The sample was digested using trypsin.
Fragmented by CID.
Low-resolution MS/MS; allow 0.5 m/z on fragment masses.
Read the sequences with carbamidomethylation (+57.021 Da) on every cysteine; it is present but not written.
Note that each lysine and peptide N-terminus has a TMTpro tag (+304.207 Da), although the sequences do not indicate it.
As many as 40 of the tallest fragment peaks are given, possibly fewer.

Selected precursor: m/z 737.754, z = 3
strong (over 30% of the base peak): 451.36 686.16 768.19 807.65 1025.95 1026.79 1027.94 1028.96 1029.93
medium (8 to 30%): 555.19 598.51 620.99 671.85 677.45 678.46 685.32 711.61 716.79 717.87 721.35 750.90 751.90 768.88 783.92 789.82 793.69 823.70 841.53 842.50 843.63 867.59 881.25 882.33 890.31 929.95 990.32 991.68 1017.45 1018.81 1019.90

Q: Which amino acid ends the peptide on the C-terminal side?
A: K = lysine.

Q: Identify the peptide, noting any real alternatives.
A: QEDKMEMLFK
Assignment confidence: 99%

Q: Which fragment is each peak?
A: 451.36 [y1+], 598.51 [y2+], 620.99 [b5++], 677.45 [b3+], 678.46 [b3+ M+1], 711.61 [y3+], 750.90 [b7++], 768.19 [y7++], 807.65 [b8++], 842.50 [y4+], 881.25 [b9++ or y9-H2O++], 890.31 [y9++]

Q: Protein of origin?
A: Protein transport protein Sec24C (SEC24C, P53992), residues 1054 to 1063.

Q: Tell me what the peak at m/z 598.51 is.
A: Ion y2+ is the peak at m/z 598.51: the last 2 residues (FK), charge 1+.

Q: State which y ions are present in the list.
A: y1, y2, y3, y4, y7 and y9.

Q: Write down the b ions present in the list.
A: b3, b5, b7 and b8.